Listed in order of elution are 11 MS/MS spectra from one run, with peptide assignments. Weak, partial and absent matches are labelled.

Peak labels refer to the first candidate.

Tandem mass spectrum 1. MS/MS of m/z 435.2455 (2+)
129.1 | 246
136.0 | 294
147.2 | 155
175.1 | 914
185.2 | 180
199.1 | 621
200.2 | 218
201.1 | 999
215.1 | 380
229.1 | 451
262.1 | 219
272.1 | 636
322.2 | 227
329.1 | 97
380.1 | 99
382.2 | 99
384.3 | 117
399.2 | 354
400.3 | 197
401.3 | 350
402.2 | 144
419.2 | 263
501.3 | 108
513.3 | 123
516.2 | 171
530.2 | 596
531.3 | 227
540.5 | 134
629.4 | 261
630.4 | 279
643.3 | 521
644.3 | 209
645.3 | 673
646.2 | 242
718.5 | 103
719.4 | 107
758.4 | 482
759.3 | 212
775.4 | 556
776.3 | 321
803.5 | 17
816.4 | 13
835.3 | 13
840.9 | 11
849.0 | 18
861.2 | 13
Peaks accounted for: 501.3: b5, 382.2: b4-H2O, 147.2: a2, 175.1: y1 or b2, 272.1: y2 or b3
Potential peptides:
#1 SSPKTPPR (more likely than not)

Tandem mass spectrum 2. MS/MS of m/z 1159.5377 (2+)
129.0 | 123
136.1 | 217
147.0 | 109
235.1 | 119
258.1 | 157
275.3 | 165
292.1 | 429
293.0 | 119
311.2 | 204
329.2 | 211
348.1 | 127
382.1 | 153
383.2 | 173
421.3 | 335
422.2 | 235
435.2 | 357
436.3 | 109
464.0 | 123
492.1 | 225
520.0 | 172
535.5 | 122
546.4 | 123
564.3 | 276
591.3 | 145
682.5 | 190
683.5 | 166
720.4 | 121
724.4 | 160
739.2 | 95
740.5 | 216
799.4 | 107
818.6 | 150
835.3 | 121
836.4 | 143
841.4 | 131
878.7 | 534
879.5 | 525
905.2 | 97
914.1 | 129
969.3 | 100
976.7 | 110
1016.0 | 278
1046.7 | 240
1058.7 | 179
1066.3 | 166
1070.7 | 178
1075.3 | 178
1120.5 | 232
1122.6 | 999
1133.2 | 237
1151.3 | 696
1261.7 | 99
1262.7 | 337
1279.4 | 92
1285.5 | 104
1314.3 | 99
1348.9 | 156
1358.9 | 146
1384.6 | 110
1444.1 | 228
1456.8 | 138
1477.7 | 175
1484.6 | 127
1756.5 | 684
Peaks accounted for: 147.0: y1, 275.3: y3, 878.7: y18^2, 914.1: y19^2, 292.1: b2, 421.3: b3, 492.1: b4, 1058.7: b10, 818.6: b16^2, 258.1: y3-NH3, 546.4: b5-NH3
Potential peptides:
#1 YQEAAPNVANNTGPHAASCFGAK (highly likely)
Species: Homo sapiens

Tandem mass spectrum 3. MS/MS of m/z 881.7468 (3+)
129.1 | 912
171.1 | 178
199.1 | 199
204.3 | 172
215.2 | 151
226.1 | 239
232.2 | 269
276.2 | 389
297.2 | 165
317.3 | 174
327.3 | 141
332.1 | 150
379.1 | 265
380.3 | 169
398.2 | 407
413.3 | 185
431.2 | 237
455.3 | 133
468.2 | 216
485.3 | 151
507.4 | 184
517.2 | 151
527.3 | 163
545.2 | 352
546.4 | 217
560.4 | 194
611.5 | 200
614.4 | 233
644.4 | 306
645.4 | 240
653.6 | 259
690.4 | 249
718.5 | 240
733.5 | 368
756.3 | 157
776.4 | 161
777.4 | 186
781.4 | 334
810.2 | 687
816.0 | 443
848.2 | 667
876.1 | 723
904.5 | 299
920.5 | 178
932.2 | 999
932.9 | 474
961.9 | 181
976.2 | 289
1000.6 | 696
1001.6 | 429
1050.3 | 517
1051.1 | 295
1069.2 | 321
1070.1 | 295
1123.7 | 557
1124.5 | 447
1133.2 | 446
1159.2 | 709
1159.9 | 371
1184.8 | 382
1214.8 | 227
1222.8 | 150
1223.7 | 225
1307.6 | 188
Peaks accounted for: 276.2: y2, 379.1: y3, 507.4: y4, 932.2: y16^2, 1000.6: y17^2, 1050.3: y18^2, 1123.7: y19^2, 1159.2: y20^2, 816.0: y21^3, 848.2: y22^3, 199.1: b2, 327.3: b3, 398.2: b4, 545.2: b5, 644.4: b6, 781.4: b7, 976.2: b18^2, 1069.2: b19^2, 1133.2: b20^2, 1184.8: b21^2, 527.3: b5-H2O, 171.1: a2, 876.1: precursor-H2O^3
Potential peptides:
#1 TPQAFVHPSEQDGERGTLWQCKE (highly likely)
Species: Homo sapiens

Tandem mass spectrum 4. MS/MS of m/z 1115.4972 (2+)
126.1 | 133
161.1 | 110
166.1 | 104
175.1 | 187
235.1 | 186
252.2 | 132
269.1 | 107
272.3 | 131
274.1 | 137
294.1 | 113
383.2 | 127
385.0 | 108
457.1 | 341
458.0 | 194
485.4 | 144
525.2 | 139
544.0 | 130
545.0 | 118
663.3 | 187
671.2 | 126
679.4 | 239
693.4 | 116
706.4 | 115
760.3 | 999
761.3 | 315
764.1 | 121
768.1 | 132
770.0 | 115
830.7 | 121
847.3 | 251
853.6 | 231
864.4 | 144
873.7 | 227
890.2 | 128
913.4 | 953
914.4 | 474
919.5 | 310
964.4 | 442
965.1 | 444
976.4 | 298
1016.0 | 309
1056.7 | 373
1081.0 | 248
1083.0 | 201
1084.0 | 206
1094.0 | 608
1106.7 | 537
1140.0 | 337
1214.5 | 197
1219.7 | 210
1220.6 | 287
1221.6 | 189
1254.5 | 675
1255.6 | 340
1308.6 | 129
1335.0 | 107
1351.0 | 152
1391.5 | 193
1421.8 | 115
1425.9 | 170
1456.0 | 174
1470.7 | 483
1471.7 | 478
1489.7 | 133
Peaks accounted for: 175.1: y1, 274.1: y2, 485.4: y5, 1056.7: y12, 1254.5: y14, 1470.7: y16, 964.4: y20^2, 760.3: b6, 847.3: b7, 976.4: b8, 525.2: y6-NH3, 1106.7: precursor-H2O^2, 761.3: b6 iso1, 1255.6: y14 iso1, 1471.7: y16 iso1
Potential peptides:
#1 [+42.0106]-MEERGDSEPTPGCSGLGPGGVR (highly likely)
Species: Homo sapiens

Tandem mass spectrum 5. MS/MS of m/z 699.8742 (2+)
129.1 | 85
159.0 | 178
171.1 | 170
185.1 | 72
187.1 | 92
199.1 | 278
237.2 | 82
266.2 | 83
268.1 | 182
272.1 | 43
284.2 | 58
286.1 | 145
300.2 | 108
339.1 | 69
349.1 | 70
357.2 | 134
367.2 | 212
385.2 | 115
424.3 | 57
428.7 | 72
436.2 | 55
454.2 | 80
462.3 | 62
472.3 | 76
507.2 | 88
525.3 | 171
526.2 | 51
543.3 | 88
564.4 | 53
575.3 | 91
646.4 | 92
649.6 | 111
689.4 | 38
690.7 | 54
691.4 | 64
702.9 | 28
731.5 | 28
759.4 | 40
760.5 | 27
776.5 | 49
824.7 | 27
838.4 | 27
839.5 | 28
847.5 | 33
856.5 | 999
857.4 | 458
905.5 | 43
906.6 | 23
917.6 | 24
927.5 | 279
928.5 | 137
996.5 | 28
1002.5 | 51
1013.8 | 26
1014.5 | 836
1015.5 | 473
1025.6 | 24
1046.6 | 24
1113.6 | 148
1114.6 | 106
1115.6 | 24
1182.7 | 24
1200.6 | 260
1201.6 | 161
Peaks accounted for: 272.1: y2, 462.3: y4, 575.3: y5, 646.4: y6, 759.4: y7, 856.5: y8, 428.7: y8^2, 927.5: y9, 1014.5: y10, 1113.6: y11, 1200.6: y12, 649.6: y13^2, 199.1: b2, 286.1: b3, 385.2: b4, 472.3: b5, 543.3: b6, 838.4: y8-H2O, 839.5: y8-NH3, 1182.7: y12-H2O, 268.1: b3-H2O, 367.2: b4-H2O, 454.2: b5-H2O, 525.3: b6-H2O, 171.1: a2, 357.2: a4 or y3-H2O, 526.2: b6-H2O iso1, 857.4: y8 iso1, 928.5: y9 iso1, 1015.5: y10 iso1, 1114.6: y11 iso1, 1201.6: y12 iso1
Potential peptides:
#1 TPSVSAPLALSCPR (highly likely)
Species: Homo sapiens

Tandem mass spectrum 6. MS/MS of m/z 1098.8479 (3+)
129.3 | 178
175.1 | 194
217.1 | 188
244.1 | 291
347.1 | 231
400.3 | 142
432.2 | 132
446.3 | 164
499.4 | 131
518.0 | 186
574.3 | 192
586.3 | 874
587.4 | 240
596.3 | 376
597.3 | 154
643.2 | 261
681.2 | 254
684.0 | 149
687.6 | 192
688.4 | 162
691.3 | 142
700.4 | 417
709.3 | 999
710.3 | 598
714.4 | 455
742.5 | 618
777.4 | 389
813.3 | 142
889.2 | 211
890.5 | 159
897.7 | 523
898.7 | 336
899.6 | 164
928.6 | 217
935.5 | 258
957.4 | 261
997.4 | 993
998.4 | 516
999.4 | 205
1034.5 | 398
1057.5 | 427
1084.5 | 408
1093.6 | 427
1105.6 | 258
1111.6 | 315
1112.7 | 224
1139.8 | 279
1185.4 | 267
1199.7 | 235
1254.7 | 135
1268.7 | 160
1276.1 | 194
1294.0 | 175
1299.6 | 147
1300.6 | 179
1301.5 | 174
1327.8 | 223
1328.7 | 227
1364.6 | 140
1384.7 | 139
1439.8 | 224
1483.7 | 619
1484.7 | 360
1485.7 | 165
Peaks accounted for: 244.1: y2, 643.2: y6, 700.4: y7, 997.4: y10, 499.4: y10^2, 1084.5: y11, 1185.4: y12, 1299.6: y13, 1483.7: y15, 742.5: y15^2, 928.6: y19^2, 957.4: y20^2, 1294.0: y27^2, 596.3: b5, 709.3: b6, 935.5: b8, 1034.5: b9, 518.0: b9^2, 1105.6: b10, 1439.8: b14, 691.3: b6-H2O, 1364.6: b13-H2O, 597.3: b5 iso1, 710.3: b6 iso1, 1484.7: y15 iso1
Potential peptides:
#1 HLDMVLPEVASSCGPSTSPSNTSPEAGPSSQPK (highly likely)
Species: Homo sapiens

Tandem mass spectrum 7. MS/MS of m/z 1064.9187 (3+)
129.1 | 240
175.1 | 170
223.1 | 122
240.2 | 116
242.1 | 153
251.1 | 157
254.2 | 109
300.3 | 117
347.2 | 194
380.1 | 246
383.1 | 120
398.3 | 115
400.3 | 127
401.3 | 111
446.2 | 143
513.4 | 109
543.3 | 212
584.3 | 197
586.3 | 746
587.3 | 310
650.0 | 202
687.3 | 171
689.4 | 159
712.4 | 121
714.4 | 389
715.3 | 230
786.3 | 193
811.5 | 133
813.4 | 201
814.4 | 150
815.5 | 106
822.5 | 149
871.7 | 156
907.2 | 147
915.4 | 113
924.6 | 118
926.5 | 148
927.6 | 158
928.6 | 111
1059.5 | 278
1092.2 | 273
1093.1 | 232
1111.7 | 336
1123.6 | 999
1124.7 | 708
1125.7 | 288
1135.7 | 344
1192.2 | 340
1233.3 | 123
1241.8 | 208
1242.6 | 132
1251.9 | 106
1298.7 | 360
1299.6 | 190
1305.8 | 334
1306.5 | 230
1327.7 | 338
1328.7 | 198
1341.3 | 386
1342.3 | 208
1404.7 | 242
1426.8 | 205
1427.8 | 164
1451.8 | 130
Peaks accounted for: 175.1: y1, 446.2: y4, 543.3: y5, 927.6: y9, 1123.6: y11, 1251.9: y12, 1451.8: y14, 300.3: b3, 871.7: b17^2, 907.2: b18^2, 928.6: y9 iso1, 1124.7: y11 iso1
Potential peptides:
#1 SVLTPLRGDVASCNTQVAEKPVLTAVPGITR (highly likely)
Species: Homo sapiens

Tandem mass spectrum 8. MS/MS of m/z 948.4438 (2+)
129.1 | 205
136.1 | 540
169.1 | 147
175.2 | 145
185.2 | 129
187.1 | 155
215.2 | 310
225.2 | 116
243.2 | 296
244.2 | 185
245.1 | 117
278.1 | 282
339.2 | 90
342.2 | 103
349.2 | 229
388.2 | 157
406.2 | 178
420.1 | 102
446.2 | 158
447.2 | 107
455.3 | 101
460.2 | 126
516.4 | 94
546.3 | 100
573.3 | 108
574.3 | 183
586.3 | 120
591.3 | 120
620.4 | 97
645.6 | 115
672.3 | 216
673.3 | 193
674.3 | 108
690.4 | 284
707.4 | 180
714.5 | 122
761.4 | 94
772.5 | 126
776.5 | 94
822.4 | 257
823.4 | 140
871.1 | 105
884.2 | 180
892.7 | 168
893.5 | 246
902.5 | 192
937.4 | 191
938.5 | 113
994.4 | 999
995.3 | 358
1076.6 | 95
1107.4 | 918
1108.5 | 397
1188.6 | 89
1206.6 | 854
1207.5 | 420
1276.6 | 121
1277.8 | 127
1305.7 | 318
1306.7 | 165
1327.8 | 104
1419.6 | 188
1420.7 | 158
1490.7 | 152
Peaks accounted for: 175.2: y1, 278.1: y2, 620.4: y5, 707.4: y6, 822.4: y7, 937.4: y8, 994.4: y9, 1107.4: y10, 1206.6: y11, 1305.7: y12, 1419.6: y13, 1490.7: y14, 884.2: y16^2, 243.2: b2, 406.2: b3, 591.3: b5, 690.4: b6, 902.5: b8, 1276.6: b12, 1188.6: y11-H2O, 225.2: b2-H2O, 388.2: b3-H2O, 573.3: b5-H2O, 574.3: b5-NH3, 672.3: b6-H2O, 772.5: b7-NH3, 215.2: a2, 761.4: a7, 460.2: b4-NH3 or y8-H2O^2, 136.1: imm Y, 823.4: y7 iso1, 938.5: y8 iso1, 995.3: y9 iso1, 1108.5: y10 iso1, 1207.5: y11 iso1, 1306.7: y12 iso1, 1420.7: y13 iso1
Potential peptides:
#1 ELYANVVLGDDSLNDCR (highly likely)
Species: Homo sapiens

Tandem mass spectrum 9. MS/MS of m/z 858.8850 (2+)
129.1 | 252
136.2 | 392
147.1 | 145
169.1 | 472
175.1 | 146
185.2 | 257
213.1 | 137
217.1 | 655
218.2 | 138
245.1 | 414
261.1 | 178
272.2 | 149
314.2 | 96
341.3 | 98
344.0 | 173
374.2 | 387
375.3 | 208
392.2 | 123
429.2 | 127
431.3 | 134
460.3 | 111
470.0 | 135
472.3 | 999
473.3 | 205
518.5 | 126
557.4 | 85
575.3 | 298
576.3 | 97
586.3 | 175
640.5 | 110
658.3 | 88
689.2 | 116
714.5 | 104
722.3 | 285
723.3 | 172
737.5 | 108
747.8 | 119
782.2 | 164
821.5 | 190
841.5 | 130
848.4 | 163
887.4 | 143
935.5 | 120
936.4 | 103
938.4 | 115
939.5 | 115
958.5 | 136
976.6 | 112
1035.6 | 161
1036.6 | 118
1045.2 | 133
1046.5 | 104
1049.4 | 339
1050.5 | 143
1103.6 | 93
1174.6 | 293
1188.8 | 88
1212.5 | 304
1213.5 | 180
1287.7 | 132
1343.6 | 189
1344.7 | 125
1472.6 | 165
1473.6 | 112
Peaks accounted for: 147.1: y1, 472.3: y4, 575.3: y5, 722.3: y6, 821.5: y7, 935.5: y8, 1049.4: y9, 1212.5: y10, 1343.6: y11, 1472.6: y12, 245.1: b2, 374.2: b3, 782.2: b6, 129.1: y1-H2O, 261.1: y2-NH3, 217.1: a2, 136.2: imm Y, 473.3: y4 iso1, 576.3: y5 iso1, 723.3: y6 iso1, 1050.5: y9 iso1, 1213.5: y10 iso1, 1344.7: y11 iso1, 1473.6: y12 iso1
Potential peptides:
#1 LMEMYNNVFCPPMK (highly likely)

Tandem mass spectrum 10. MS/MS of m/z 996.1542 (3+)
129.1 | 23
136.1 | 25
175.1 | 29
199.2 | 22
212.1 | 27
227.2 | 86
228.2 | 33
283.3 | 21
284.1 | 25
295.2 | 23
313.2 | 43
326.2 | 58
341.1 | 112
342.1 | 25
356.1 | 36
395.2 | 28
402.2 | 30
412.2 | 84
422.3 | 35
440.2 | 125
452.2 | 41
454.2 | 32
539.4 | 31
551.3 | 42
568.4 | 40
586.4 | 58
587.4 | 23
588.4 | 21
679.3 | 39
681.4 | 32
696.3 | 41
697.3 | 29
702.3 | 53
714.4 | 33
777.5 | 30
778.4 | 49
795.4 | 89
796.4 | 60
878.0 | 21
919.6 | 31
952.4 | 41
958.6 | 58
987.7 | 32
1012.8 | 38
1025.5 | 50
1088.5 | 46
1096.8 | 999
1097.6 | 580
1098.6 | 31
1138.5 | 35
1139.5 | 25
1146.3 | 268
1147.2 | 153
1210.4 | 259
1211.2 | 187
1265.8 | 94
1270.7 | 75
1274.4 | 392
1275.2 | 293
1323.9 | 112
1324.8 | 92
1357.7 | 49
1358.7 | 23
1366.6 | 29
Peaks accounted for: 175.1: y1, 1025.5: y9, 1138.5: y10, 919.6: y15^2, 1096.8: y19^2, 1146.3: y20^2, 1210.4: y21^2, 1274.4: y22^2, 1323.9: y23^2, 212.1: b3, 341.1: b4, 440.2: b5, 568.4: b6, 696.3: b7, 795.4: b8, 422.3: b5-H2O, 551.3: b6-NH3, 679.3: b7-NH3, 777.5: b8-H2O, 313.2: a4, 412.2: a5, 1139.5: y10 iso1
Potential peptides:
#1 GGPEVQQVPAGERPLWFICSGMGTQWR (highly likely)
Species: Homo sapiens

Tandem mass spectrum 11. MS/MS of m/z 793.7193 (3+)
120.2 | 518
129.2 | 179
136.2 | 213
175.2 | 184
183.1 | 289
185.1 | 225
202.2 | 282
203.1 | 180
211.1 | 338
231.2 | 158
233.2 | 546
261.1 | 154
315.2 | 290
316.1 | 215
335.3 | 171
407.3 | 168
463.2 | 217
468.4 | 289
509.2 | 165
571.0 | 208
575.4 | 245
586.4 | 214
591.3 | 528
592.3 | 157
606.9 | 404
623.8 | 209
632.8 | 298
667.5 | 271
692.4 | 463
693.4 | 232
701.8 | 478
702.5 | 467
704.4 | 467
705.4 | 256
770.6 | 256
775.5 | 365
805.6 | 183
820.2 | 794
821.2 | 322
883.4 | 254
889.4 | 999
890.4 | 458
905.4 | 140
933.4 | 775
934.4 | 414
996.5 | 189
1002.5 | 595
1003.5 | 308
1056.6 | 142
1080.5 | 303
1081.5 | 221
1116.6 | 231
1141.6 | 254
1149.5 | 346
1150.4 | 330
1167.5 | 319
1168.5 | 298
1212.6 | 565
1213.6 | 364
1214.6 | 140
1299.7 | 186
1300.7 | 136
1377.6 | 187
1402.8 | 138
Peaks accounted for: 175.2: y1, 335.3: y3, 463.2: y4, 591.3: y5, 704.4: y6, 775.5: y7, 889.4: y8, 1002.5: y9, 1212.6: y11, 606.9: y11^2, 1299.7: y12, 820.2: b7, 933.4: b8, 1080.5: b9, 1167.5: b10, 632.8: b11^2, 1377.6: b12, 261.1: y2-NH3, 1149.5: b10-H2O, 575.4: b10-H2O^2, 623.8: b11-H2O^2, 905.4: a8, 120.2: imm F, 136.2: imm Y, 592.3: y5 iso1, 705.4: y6 iso1, 821.2: b7 iso1, 890.4: y8 iso1, 934.4: b8 iso1, 1003.5: y9 iso1, 1081.5: b9 iso1, 1168.5: b10 iso1, 1213.6: y11 iso1, 1300.7: y12 iso1
Potential peptides:
#1 HSTYDTDLFSPLLNAIQQGCR (highly likely)
Species: Homo sapiens

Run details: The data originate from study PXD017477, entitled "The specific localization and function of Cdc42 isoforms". Sample origin: Homo sapiens. Conditions of this sample: strain: HEK; material: cell lysate; extract: GFP-Trap immunoprecipitation, on-bead trypsin/LysC digest; time: 2 days after transfection. enzyme=trypsin. Instrument and fragmentation method: Orbitrap Fusion, HCD. Fragment masses are of low resolution, good to about 0.5 m/z.